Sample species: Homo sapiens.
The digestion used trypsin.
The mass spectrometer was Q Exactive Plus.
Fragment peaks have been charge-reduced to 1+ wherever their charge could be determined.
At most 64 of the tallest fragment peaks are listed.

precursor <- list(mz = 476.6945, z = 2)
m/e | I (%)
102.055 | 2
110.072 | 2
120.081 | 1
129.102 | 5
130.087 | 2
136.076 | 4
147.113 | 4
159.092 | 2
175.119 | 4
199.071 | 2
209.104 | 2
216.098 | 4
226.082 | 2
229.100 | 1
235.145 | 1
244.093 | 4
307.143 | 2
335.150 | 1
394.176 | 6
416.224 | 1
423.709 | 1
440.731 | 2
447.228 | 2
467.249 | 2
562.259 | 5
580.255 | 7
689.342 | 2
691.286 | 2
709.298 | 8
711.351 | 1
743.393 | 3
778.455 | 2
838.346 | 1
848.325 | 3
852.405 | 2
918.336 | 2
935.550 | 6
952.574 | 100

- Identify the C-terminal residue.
  Lysine (K).

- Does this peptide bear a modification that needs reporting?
  Yes, the following: carbamidomethylation on C6.

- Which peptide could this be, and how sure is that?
  NEEWSC(cam)K, probability 99%

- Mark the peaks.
  immonium E at 102.055 | y1-H2O at 129.102 | y1-NH3 at 130.087 | y1 at 147.113 | immonium W at 159.092 | a2 at 216.098 | b2-H2O at 226.082 | b2 at 244.093 | y2 at 307.143 | y3 at 394.176 | y4 at 580.255 | y5-H2O at 691.286 | y5 at 709.298 | y6 at 838.346

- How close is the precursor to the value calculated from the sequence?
  Using the theoretical m/z of 476.6951, one obtains an error of -1.2 ppm.

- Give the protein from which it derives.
  Oxysterol-binding protein-related protein 8 (OSBPL8, Q9BZF1), residues 724 to 730.

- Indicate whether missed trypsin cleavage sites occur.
  The peptide contains none.

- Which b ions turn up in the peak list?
  b2.